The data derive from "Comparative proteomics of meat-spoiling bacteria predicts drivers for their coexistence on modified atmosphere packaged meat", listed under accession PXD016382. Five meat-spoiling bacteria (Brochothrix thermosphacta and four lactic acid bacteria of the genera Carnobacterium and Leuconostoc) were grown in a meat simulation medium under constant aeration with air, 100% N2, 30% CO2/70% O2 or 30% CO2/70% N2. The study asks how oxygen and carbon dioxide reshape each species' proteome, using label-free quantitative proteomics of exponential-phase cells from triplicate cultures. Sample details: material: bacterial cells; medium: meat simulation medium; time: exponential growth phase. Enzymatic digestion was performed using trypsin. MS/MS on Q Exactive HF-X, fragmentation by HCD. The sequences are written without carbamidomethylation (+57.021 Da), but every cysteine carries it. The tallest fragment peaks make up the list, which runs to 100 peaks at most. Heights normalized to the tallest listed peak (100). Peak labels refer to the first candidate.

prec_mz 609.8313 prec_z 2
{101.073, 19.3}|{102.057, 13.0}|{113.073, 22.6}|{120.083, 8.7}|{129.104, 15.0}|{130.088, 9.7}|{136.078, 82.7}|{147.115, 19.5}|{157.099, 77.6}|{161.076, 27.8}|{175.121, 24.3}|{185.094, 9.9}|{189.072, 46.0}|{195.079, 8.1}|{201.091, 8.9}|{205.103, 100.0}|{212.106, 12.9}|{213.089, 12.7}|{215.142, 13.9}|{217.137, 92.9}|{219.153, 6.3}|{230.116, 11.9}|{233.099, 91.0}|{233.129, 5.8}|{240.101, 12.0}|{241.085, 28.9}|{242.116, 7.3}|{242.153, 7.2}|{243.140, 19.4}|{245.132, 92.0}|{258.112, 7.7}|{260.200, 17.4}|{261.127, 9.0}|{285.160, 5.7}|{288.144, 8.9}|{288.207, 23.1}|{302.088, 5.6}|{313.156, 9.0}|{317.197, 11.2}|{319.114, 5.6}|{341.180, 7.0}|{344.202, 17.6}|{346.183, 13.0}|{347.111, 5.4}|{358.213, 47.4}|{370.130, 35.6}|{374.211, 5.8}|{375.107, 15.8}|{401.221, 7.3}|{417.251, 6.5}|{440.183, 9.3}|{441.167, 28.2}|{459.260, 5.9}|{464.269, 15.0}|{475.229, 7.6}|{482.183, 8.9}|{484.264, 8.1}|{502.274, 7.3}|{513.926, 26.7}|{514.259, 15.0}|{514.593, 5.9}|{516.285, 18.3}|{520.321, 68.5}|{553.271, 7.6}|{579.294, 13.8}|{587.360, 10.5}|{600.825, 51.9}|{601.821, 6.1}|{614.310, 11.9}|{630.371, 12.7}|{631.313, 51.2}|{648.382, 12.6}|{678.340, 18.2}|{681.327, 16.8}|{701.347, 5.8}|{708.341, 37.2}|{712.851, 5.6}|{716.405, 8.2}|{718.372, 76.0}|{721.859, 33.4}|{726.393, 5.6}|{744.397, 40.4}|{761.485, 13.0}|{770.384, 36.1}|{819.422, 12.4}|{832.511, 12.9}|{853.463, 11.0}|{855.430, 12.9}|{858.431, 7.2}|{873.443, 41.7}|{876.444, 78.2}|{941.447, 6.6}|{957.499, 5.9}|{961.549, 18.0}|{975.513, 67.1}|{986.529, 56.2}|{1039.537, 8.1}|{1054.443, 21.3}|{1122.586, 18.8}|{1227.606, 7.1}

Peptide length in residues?
A total of 10 residues.

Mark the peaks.
147.115 [y1 +K] | 260.200 [y2 +L] | 520.321 [y4 +PY] | 648.382 [y5 +Q] | 832.511 [y7 +AI] | 961.549 [y8 +E] | 258.112 [b2 +QE] | 129.104 [y1-H2O] | 130.088 [y1-NH3] | 240.101 [b2-H2O] | 241.085 [b2-NH3] | 370.130 [b3-NH3] | 440.183 [b4-H2O] | 441.167 [b4-NH3] | 553.271 [b5-H2O] | 681.327 [b6-H2O] | 941.447 [b8-H2O] | 101.073 [a1] | 230.116 [a2] | 600.825 [prec-H2O²⁺] | 374.211 [int PYL] | 502.274 [int IQPY] | 102.057 [immonium E] | 136.078 [immonium Y]

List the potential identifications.
QEEAIQPYLK
Confidence: 99%
Other contenders: none in contention
Probably mixed in: GMVPSGASTGEHEAVELR [z=3] - 175.121 [y1] | 189.072 [b2] | 288.144 [b3] | 288.207 [y2] | 417.251 [y3] | 587.360 [y5] | 716.405 [y6] | 853.463 [y7] | 1039.537 [y9] | 1227.606 [y11]